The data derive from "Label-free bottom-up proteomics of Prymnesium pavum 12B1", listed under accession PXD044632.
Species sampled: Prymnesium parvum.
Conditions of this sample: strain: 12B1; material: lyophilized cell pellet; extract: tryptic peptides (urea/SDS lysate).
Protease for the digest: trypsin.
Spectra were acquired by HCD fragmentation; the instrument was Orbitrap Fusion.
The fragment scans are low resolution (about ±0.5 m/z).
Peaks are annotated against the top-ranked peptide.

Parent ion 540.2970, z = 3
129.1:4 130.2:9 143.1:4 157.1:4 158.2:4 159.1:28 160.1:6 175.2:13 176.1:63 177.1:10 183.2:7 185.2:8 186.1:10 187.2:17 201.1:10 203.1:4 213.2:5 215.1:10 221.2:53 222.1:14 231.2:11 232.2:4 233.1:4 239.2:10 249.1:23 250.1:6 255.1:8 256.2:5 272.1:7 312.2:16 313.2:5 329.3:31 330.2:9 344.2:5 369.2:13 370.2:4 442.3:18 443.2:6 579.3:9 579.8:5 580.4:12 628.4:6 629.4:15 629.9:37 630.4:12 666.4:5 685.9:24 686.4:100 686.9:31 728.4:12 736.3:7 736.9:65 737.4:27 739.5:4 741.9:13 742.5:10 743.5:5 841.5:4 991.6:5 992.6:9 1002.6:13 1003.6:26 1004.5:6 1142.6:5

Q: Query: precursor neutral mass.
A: It comes to 1617.869 Da, via (m/z − 1.00728) × 3.

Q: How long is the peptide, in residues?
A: Length: 13 residues.

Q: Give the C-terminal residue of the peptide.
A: R (arginine).

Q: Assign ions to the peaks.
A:
ion	m/z
y(1)-H2O	157.1
imm(W)	159.1
y(1)	175.2
a(2)	221.2
b(2)-H2O	231.2
b(2)	249.1
y(2)-NH3	255.1
y(2)	272.1
y(3)-NH3	312.2
y(3)	329.3
b(3)-H2O	344.2
y(4)	442.3
y(9)^2	579.8
y(5)	628.4
y(10)^2	629.4
y(11)^2	685.9
y(12)^2	736.9
y(6)	742.5
y(6) M+1	743.5
b(8)	991.6
y(8)	1002.6

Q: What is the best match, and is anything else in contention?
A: FTIVRPYNWIGPR - secure, 99%

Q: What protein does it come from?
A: NAD-dependent epimerase/dehydratase domain-containing protein (AB1Y20_002882, A0AB34J9V3), residues 191 to 203.

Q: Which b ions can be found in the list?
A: b2 and b8.

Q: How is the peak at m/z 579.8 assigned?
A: Peak m/z 579.8 -> y(9)^2: the last 9 residues (RPYNWIGPR), charge 2+.

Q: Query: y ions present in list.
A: y1, y2, y3, y4, y5, y6, y8, y9, y10, y11 and y12.